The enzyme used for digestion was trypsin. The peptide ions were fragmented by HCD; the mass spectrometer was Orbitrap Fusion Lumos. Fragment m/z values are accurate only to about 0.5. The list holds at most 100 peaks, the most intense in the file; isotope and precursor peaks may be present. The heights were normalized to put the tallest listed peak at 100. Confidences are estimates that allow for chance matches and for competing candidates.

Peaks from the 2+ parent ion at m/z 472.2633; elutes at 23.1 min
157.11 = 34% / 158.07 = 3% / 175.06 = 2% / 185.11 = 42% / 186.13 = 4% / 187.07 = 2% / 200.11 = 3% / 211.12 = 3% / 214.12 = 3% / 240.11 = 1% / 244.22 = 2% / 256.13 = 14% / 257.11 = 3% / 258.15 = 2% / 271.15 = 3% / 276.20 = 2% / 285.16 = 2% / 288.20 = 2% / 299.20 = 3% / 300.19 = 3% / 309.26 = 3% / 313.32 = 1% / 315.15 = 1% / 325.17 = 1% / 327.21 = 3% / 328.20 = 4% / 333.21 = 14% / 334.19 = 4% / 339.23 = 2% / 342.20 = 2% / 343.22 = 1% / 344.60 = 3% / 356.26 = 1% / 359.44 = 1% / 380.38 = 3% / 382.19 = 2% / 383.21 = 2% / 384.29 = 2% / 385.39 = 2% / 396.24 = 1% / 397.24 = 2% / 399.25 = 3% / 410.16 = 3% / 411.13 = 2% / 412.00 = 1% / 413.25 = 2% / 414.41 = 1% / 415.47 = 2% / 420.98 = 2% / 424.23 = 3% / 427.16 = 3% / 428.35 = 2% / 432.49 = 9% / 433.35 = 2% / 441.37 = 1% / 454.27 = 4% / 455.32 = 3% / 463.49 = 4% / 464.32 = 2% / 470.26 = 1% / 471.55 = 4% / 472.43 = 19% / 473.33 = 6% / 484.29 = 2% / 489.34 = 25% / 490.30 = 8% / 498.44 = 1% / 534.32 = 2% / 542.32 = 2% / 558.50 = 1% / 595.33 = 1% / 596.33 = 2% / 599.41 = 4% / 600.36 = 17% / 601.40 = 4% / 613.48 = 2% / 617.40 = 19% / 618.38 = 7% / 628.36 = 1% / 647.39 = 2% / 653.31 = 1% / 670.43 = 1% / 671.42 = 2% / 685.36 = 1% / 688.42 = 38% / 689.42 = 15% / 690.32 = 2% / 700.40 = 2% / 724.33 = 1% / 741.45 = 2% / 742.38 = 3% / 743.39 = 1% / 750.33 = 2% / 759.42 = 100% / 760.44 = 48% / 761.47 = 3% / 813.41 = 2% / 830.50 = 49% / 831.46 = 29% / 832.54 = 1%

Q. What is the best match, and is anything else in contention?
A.
1. LAAAQGVGEK, probability 99%

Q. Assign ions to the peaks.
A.
y_3	333.21
y_4	432.49
y_5	489.34
y_6	617.40
y_7	688.42
y_8	759.42
y_9	830.50
b_2	185.11
b_3	256.13
b_4	327.21
b_5	455.32
y_6-H2O	599.41
y_6-NH3	600.36
y_8-H2O	741.45
y_8-NH3	742.38
a_2	157.11
a_4	299.20
y_4 M+1	433.35
y_5 M+1	490.30
y_6-NH3 M+1	601.40
y_6 M+1	618.38
y_7 M+1	689.42
y_8-NH3 M+1	743.39
y_8 M+1	760.44
y_9 M+1	831.46

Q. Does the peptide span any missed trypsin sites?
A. It has none.

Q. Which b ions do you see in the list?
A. b2, b3, b4 and b5.